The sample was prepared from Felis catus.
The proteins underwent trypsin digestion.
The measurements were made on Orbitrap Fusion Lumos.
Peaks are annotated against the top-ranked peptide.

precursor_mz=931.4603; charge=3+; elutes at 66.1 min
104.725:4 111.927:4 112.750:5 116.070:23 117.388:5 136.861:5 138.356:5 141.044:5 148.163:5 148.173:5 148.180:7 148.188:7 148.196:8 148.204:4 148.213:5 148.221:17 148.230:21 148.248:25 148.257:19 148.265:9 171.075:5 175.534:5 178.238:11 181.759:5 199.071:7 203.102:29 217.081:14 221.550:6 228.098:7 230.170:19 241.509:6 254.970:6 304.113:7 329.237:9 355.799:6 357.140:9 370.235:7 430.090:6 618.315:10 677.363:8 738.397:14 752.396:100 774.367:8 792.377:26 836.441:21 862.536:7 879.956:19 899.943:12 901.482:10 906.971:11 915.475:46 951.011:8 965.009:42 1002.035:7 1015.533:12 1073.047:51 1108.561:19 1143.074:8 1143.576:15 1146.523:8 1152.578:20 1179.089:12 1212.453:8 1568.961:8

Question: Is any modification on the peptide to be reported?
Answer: Yes. Modification entry: a TMT 6/10/11-plex tag on the N-terminus, carbamidomethylation on C2 and a TMT 6/10/11-plex tag on K10.

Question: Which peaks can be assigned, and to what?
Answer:
116.070 y1
199.071 internal ES-H2O
203.102 y2
217.081 internal ES
230.170 cleaved tag
304.113 internal ESS
329.237 b1
618.315 b3
752.396 b10++
774.367 b5-H2O
792.377 b5
836.441 b12++
879.956 b13++
915.475 b14++
965.009 b15++
1015.533 b16++
1073.047 b17++
1108.561 b18++
1143.074 b19-H2O++
1143.576 b19-NH3++
1146.523 b9
1179.089 b20-NH3++

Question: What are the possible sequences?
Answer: [+229.1629]-VC[+57.0215]ESSPAGEK[+229.1629]PASAVTDASASESP (confidence 99%)

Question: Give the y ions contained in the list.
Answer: y1 and y2.

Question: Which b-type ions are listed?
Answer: b1, b3, b5, b9, b10, b12, b13, b14, b15, b16, b17 and b18.

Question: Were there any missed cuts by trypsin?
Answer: No missed cleavages.

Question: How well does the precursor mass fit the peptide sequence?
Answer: Taking 931.4602 as the calculated m/z, the error equals +0.1 ppm.